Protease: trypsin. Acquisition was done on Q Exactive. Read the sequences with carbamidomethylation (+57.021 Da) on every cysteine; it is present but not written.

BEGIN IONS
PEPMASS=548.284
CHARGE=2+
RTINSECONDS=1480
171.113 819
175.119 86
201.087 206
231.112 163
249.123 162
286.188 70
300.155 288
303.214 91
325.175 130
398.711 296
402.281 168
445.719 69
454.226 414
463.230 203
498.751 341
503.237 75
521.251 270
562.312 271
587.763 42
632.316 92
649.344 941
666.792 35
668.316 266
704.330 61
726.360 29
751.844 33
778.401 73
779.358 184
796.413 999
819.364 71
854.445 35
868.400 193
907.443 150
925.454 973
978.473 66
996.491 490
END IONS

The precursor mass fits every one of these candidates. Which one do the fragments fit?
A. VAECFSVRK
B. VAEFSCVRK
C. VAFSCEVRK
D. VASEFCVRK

VAEFSCVRK, option B.

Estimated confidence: 99%
Explained peaks: y6 (796.413) | y7 (925.454) | y5 (649.344) | b2 (171.113) | y8 (996.491) | y7-H2O 2+ (454.226) | y8 2+ (498.751) | y6 2+ (398.711) | b3 (300.155) | y4 (562.312) | int(AE) (201.087) | y7 2+ (463.230) | y3 (402.281) | y7-H2O (907.443) | y5 2+ (325.175) | y5-NH3 (632.316) | y2 (303.214) | int(SCVR) (503.237) | y6-H2O (778.401) | y2-NH3 (286.188) | y8-H2O (978.473)